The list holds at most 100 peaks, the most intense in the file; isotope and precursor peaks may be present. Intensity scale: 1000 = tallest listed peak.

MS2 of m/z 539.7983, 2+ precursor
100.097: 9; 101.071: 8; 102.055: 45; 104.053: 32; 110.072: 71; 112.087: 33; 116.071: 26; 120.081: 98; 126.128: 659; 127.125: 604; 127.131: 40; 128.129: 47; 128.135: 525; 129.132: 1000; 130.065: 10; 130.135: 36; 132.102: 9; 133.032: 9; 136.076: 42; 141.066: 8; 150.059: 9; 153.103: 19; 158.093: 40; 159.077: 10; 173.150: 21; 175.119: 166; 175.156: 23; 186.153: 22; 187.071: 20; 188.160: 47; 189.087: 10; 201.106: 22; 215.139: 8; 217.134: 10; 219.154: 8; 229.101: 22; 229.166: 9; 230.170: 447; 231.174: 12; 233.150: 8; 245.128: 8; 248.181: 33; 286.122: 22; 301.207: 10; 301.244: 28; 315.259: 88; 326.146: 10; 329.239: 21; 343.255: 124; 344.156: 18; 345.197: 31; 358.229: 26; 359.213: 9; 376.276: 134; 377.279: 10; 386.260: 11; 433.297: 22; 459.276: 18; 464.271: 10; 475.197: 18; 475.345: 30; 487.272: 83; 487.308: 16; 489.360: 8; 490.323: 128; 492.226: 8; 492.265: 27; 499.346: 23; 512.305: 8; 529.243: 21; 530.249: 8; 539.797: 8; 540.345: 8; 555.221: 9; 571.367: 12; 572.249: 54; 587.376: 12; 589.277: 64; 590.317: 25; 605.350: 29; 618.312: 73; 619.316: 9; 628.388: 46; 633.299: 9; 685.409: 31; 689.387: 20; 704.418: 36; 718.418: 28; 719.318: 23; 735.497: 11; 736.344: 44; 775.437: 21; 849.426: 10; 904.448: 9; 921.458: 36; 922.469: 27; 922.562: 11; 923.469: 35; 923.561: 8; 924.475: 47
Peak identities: 102.06 = imm. E | 104.05 = imm. M | 112.09 = imm. R-NH3 | 120.08 = imm. F | 126.13 = tag reporter | 127.13 = tag reporter | 127.13 = tag reporter | 128.13 = tag reporter | 128.14 = tag reporter | 129.13 = tag reporter | 130.14 = tag reporter | 158.09 = y1-NH3 | 175.12 = y1 | 230.17 = tag ion | 231.17 = tag ion M+1 | 286.12 = internal-PMG | 315.26 = a1 | 343.26 = b1 | 344.16 = y3-NH3 | 475.20 = y4-NH3 | 490.32 = b2 | 492.23 = y4 | 539.80 = prec(2+) | 572.25 = y5-NH3 | 587.38 = b3 | 589.28 = y5 | 718.42 = b4 | 719.32 = y6-NH3 | 736.34 = y6 | 775.44 = b5
Rank 1: (tmt)-IFPMGER [almost certain, 99%]
Explained intensity: 74%
Bond coverage: 6 of 6
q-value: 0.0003
Source protein: Proteasome subunit beta (psmb3, Q7ZUJ8)
Residues: 42-48

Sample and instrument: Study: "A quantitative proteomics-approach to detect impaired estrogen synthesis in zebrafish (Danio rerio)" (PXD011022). The sample originates from Danio rerio. The sample: material: testis; time: 21 days exposure. Protease for the digest: trypsin. Data were collected on Q Exactive.